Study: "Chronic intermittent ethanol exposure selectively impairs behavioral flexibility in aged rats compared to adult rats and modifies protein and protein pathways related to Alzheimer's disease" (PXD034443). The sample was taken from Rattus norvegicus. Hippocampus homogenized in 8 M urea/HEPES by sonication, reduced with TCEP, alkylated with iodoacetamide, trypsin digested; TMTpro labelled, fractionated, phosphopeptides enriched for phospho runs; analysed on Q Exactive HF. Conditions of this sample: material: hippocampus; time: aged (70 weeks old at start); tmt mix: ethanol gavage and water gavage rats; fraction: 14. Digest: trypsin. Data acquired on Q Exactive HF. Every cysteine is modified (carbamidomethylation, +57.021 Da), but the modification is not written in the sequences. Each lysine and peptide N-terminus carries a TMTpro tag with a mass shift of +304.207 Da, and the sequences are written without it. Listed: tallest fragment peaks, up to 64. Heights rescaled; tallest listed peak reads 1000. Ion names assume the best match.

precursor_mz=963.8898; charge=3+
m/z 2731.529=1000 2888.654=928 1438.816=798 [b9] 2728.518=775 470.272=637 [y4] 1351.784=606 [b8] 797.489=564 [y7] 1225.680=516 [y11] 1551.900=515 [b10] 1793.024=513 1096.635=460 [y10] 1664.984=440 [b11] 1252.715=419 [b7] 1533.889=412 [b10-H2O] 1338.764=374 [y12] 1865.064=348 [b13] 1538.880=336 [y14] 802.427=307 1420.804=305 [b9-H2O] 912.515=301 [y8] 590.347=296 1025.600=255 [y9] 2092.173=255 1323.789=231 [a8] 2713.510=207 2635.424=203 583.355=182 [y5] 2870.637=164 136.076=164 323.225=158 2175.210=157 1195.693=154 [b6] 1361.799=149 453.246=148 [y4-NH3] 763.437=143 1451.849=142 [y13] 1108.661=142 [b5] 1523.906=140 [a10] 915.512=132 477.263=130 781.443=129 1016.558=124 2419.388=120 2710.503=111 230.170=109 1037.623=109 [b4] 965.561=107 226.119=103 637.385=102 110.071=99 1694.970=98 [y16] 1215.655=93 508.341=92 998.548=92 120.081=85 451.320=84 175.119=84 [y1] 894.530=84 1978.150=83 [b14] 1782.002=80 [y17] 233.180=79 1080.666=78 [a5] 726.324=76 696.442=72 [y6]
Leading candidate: KEGNASGVSLLEALDTILPPTR (confidence 0.99)
Modifications: only the fixed ones; Precursor error: +0.3 ppm; Cleavages seen: 16 of 21; Measured neutral mass: 2888.648 Da; Order not shown by the fragments: K1-N4, P19-T21